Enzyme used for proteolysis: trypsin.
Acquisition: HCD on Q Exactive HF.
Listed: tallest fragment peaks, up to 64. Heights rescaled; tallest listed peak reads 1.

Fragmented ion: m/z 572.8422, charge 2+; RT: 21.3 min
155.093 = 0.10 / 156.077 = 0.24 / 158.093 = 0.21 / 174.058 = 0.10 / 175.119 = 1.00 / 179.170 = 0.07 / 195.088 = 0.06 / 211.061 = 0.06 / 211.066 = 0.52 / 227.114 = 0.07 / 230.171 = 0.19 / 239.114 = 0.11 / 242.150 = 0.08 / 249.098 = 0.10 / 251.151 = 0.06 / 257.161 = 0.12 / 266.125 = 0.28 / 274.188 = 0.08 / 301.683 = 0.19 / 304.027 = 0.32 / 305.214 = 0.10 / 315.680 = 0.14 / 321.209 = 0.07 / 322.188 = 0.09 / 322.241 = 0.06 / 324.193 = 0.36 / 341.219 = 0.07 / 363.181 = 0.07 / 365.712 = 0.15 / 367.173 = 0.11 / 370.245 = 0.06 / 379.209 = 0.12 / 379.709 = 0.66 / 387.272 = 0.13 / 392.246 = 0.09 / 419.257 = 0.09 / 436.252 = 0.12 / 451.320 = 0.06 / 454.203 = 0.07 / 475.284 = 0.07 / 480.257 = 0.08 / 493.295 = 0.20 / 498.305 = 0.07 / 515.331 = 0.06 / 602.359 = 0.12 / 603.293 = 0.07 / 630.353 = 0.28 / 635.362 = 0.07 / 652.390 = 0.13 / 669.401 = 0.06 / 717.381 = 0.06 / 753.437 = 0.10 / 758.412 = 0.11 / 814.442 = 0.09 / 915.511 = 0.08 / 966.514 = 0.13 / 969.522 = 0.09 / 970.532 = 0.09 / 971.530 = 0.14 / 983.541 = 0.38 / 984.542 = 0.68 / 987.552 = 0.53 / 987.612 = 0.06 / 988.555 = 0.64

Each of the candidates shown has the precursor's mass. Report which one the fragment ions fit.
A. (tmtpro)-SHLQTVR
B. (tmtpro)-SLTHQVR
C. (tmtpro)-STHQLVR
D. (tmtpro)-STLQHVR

The answer is (tmtpro)-STHQLVR, option C. A count of matched b and y ions gives 5 for A, 5 for B, 12 for C and 7 for D.

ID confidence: 0.99
Interpreted peaks:
ion	m/z
y1	175.119
b4++	379.709
b3	630.353
y1-NH3	158.093
b2	493.295
y5	652.390
y3	387.272
y2-NH3	257.161
internal-HQL	379.209
a3	602.359
b5++	436.252
b4	758.412
internal-THQ	367.173
y6	753.437
tag ion	305.214
b1	392.246
y2	274.188
internal-THQL	480.257
y4-NH3	498.305
y5-NH3	635.362
b2-H2O	475.284
internal-QLV	341.219
y3-NH3	370.245
y4	515.331